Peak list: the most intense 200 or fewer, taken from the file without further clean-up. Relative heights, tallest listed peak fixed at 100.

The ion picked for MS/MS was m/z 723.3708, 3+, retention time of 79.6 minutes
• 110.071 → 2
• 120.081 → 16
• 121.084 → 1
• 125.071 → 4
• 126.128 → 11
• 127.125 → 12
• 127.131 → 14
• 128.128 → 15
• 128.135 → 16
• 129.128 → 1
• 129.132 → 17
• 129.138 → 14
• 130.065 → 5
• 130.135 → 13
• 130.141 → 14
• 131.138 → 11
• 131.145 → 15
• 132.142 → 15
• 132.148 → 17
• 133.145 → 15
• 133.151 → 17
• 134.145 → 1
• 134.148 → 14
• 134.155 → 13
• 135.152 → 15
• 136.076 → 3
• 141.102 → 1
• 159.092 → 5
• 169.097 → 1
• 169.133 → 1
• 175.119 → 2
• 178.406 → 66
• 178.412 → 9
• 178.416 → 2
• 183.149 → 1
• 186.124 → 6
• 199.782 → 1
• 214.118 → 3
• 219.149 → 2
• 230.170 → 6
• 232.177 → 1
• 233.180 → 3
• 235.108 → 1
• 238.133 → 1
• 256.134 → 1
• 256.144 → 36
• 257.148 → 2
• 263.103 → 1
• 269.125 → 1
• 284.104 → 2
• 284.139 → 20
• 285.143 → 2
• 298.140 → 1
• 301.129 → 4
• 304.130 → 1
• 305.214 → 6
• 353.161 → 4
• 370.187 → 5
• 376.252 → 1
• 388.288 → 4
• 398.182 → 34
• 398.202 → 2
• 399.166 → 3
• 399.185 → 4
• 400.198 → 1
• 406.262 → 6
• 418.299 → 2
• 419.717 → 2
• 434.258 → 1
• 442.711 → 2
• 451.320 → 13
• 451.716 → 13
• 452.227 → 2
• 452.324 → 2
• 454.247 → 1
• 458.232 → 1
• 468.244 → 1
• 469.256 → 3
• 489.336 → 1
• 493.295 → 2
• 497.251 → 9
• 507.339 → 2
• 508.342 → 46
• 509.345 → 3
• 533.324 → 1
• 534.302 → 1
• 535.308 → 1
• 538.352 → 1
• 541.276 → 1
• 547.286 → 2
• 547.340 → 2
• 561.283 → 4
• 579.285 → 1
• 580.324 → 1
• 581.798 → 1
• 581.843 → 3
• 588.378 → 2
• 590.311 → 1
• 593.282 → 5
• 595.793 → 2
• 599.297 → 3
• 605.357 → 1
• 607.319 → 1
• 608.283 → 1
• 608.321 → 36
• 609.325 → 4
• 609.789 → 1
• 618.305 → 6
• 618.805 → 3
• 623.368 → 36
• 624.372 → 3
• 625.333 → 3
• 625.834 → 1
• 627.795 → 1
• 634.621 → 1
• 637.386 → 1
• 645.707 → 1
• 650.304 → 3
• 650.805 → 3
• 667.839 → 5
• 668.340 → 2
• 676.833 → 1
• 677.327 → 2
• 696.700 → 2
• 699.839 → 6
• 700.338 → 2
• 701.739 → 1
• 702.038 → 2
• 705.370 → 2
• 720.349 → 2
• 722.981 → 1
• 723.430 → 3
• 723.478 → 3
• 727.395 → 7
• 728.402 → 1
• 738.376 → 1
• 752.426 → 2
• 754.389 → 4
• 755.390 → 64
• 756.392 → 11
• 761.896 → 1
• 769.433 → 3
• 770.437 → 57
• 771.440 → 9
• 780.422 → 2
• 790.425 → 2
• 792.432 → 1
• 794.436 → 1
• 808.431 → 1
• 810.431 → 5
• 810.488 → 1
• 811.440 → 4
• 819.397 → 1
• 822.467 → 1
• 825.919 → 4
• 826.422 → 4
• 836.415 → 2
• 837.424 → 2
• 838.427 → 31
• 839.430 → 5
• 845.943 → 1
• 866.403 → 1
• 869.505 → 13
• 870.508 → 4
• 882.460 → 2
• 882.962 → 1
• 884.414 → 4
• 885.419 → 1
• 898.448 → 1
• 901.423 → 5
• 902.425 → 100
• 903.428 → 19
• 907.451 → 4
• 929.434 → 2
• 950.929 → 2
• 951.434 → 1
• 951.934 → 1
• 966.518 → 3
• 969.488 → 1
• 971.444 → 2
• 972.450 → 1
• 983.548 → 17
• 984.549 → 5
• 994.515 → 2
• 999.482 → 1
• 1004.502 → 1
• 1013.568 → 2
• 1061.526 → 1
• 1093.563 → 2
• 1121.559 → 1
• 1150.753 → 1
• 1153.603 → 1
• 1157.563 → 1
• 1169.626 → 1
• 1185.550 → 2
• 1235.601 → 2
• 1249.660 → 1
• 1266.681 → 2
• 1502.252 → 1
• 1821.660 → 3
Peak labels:
  902.425 b5
  755.390 b4
  770.437 y4
  508.342 y2
  623.368 y3
  608.321 b3
  256.144 internal PW-CO
  398.182 internal PWN
  838.427 b5-CH4SO
  284.139 internal PW
  903.428 b5 M+1
  132.148 reporter
  129.132 reporter
  983.548 y6
  133.151 reporter
  120.081 immonium F
  128.135 reporter
  131.145 reporter
  132.142 reporter
  133.145 reporter
  135.152 reporter
  128.128 reporter
  130.141 reporter
  134.148 reporter
  127.131 reporter
  129.138 reporter
  130.135 reporter
  451.320 y1
  869.505 y5
  134.155 reporter
  127.125 reporter
  126.128 reporter
  756.392 b4 M+1
  131.138 reporter
  771.440 y4 M+1
  497.251 internal PWNV
  727.395 a4
  305.214 intact tag
  406.262 b1
  186.124 internal NV-CO
  839.430 b5-CH4SO M+1
  159.092 immonium W
  984.549 y6 M+1
  399.185 internal PWN M+1
  609.325 b3 M+1
  870.508 y5 M+1
  884.414 b5-H2O
  301.129 internal WN
  624.372 y3 M+1
  509.345 y2 M+1
  625.333 y8-NH3++
  214.118 internal NV
  966.518 y6-NH3
  1266.681 y8
  257.148 internal PW-CO M+1
  493.295 b2
  452.324 y1 M+1
  702.038 precursor-CH4SO+++
  752.426 y4-H2O
  285.143 internal PW M+1
  1185.550 b7
  1235.601 b8-CH4SO
  590.311 b3-H2O
  263.103 internal DF
  1157.563 a7
  1169.626 y7
  1249.660 y8-NH3
  605.357 y3-H2O
  1121.559 b7-CH4SO
  580.324 a3
  129.128 reporter
  999.482 b6
  625.834 y8-NH3++ M+1
  728.402 a4 M+1
  885.419 b5-H2O M+1
  134.145 reporter
  121.084 immonium F M+1
  235.108 internal DF-CO
  400.198 internal WNV
Peptide: [TMTpro]-TSDFM[Oxidation]PWNVFDGK[TMTpro] - 0.99
Modifications: a TMTpro tag on the N-terminus, oxidation on M5 and a TMTpro tag on K13 | Molecular formula: C87[13C]14H148N18[15N]4O28S | Calculated monoisotopic mass: 2167.0905 Da | Matched intensity: 74% | Bonds covered: 12 of 12 | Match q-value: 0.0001 | Protein match: Constitutive coactivator of peroxisome proliferator-activated receptor gamma (FAM120B, Q96EK7) | Location: 796-808 | Neutral mass: 2167.091 Da | Order taken from the database: none

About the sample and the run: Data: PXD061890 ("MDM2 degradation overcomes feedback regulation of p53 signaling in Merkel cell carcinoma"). The sample originates from Homo sapiens. Peptides were produced with trypsin as the protease. The spectra come from Orbitrap Fusion Lumos, and fragmentation was by HCD.